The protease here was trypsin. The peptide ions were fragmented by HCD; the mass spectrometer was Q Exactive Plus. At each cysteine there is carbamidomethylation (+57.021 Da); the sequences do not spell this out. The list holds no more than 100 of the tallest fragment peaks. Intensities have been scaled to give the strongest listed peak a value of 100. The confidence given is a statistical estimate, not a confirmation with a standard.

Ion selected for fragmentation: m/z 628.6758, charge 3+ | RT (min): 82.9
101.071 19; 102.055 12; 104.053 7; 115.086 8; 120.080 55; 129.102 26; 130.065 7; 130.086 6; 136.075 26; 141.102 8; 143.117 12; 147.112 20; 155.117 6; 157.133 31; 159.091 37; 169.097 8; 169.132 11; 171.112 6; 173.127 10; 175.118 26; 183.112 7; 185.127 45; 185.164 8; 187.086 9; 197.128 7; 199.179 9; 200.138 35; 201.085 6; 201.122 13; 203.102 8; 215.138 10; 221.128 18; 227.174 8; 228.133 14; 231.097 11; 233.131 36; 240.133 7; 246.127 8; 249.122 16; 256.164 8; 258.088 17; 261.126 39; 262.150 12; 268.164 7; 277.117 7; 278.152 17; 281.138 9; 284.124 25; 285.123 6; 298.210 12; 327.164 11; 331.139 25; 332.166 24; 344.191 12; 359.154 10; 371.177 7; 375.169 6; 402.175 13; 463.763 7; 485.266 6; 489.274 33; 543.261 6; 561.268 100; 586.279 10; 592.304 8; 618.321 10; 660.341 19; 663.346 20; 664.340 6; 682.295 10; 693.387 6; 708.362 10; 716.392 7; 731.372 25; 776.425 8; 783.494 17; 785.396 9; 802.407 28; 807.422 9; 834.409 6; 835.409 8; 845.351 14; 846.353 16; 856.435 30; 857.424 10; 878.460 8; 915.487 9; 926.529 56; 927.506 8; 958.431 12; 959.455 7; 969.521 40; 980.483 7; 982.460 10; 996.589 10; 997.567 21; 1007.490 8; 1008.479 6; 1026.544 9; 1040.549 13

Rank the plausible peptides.
LALEDKDAILAAVPADMK
Conf.: secure

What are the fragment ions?
147.11 y1, 278.15 y2, 561.27 y5, 281.14 y5^2, 660.34 y6, 731.37 y7, 802.41 y8, 915.49 y9, 185.13 b2, 298.21 b3, 785.40 b7, 856.44 b8, 969.52 b9, 485.27 b9^2, 129.10 y1-H2O, 130.09 y1-NH3, 261.13 y2-NH3, 375.17 y3-H2O, 543.26 y5-H2O, 663.35 y13-NH3^2, 157.13 a2, 256.16 int LAA, 268.16 int AVP, 284.12 int PAD, 359.15 int DKD, 102.06 imm(E), 104.05 imm(M)

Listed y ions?
y1, y2, y5, y6, y7, y8 and y9.

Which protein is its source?
PPIase cyclophilin-type domain-containing protein (AXG93_2884s1190, A0A176WNB5), residues 191 to 208.

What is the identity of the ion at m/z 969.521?
What appears at m/z 969.521 is b9, namely the first 9 residues (LALEDKDAI), charge 1+.